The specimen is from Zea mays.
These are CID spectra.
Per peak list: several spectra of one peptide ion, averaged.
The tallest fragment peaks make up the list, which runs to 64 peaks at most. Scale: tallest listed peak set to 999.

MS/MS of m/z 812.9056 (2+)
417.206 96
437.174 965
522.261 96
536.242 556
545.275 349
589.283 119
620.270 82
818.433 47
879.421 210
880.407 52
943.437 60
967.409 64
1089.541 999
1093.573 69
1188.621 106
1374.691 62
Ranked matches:
1. SYWVPLIEDSC(cam)KK [probable]
Calculated monoisotopic mass: 1623.7967 Da
Matched peaks:
437.17,b3
522.26,y4
536.24,b4
545.28,y9++
620.27,y5-NH3
879.42,y7
1089.54,y9
1188.62,y10
1374.69,y11